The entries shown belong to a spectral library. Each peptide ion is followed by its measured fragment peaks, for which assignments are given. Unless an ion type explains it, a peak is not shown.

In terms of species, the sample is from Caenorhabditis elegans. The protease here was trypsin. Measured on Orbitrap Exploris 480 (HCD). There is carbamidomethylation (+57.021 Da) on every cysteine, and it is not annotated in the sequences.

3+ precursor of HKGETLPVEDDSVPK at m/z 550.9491
BEGIN PEAKS
129.1014, 0.579 [y1-H2O]
147.1125, 0.178 [y1]
169.1326, 0.531 [internal-PV-CO]
197.1281, 0.228 [internal-PV]
226.1553, 0.114 [y2-H2O]
244.1644, 1.000 [y2]
324.6761, 0.161 [b6-H2O^2+]
326.1672, 0.166 [internal-PVE]
382.2077, 0.278 [b7^2+]
430.2655, 0.195 [y4]
452.2200, 0.160 [b4]
493.2428, 0.993 [y9^2+]
535.2635, 0.094 [b5-H2O]
553.2689, 0.151 [b5]
648.3398, 0.133 [b6-H2O]
660.3115, 0.159 [y6]
666.3527, 0.560 [b6]
789.3510, 0.605 [y7]
888.4301, 0.398 [y8]
985.4772, 0.429 [y9]
END PEAKS
Est. probability: 99%

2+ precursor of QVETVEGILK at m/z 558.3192
BEGIN PEAKS
129.1020, 0.415 [y1-H2O]
130.0856, 0.196 [y1-NH3]
147.1119, 0.574 [y1]
173.1273, 0.089 [internal-TV-CO]
183.1120, 0.925 [internal-TV-H2O]
200.1385, 0.682 [a2]
201.1215, 0.081 [internal-TV]
210.1232, 0.235 [b2-H2O]
211.1061, 0.284 [b2-NH3]
228.1332, 0.229 [b2]
242.1858, 0.083 [y2-H2O]
260.1947, 0.457 [y2]
339.1634, 0.112 [b3-H2O]
340.1479, 0.122 [b3-NH3]
430.3011, 0.321 [y4]
441.2010, 0.172 [b4-NH3]
541.3254, 0.085 [y5-H2O]
549.3108, 1.000 [precursor-H2O^2+]
658.4131, 0.419 [y6]
668.3258, 0.080 [b6-H2O]
759.4580, 0.612 [y7]
838.4276, 0.266 [b8-H2O]
870.4907, 0.189 [y8-H2O]
888.5016, 0.811 [y8]
END PEAKS
Est. probability: 99%

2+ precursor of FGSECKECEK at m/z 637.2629
BEGIN PEAKS
120.0803, 0.911 [Imm-F]
129.1018, 0.463 [y1-H2O]
130.0852, 0.268 [y1-NH3]
133.0430, 0.146 [Imm-C(cam)]
147.1118, 0.348 [y1]
177.1008, 0.135 [a2]
205.0961, 0.379 [b2]
217.0807, 0.111 [internal-SE]
258.1444, 0.138 [y2-H2O]
276.1537, 0.209 [y2]
292.1291, 0.163 [b3]
436.1842, 0.247 [y3]
482.6964, 0.151 [y7-H2O^2+]
491.7009, 0.124 [y7^2+]
526.2120, 0.151 [y8-H2O^2+]
535.2106, 0.565 [y8^2+]
547.2238, 0.135 [y4-H2O]
554.7199, 0.174 [y9-H2O^2+]
555.2110, 0.111 [b9-H2O^2+]
563.7241, 1.000 [y9^2+]
628.2589, 0.490 [precursor-H2O^2+]
693.3209, 0.184 [y5]
853.3473, 0.442 [y6]
982.3965, 0.196 [y7]
1069.4229, 0.284 [y8]
1126.4384, 0.305 [y9]
END PEAKS
Est. probability: 99%

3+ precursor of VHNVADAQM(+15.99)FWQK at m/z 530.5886
BEGIN PEAKS
120.0801, 0.176 [Imm-F]
129.1011, 0.186 [y1-H2O]
130.0852, 0.224 [y1-NH3]
147.1118, 0.364 [y1]
159.0913, 0.176 [Imm-W]
257.1585, 0.086 [y2-H2O]
258.1417, 0.146 [y2-NH3]
318.6577, 0.070 [b6^2+]
334.1522, 0.069 [b3-NH3]
351.1753, 0.171 [b3]
354.1778, 0.082 [b7^2+]
450.2436, 0.232 [b4]
461.2527, 0.135 [y3]
521.2916, 1.000 [b5]
608.3134, 0.194 [y4]
636.3076, 0.330 [b6]
691.3494, 0.094 [y5-CH4SO]
707.3412, 0.178 [b7]
755.3535, 0.195 [y5]
835.4033, 0.092 [b8]
END PEAKS
Est. probability: 99%

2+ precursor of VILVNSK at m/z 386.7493
BEGIN PEAKS
129.1013, 0.154 [y1-H2O]
130.0859, 0.057 [y1-NH3]
147.1123, 0.104 [y1]
185.1638, 1.000 [a2]
213.1586, 0.306 [b2]
234.1434, 0.112 [y2]
327.2024, 0.061 [internal-LVN]
330.1754, 0.040 [y3-H2O]
331.1596, 0.081 [y3-NH3]
348.1863, 0.326 [y3]
447.2548, 0.199 [y4]
542.3315, 0.053 [y5-H2O]
560.3367, 0.833 [y5]
673.4223, 0.152 [y6]
END PEAKS
Est. probability: 99%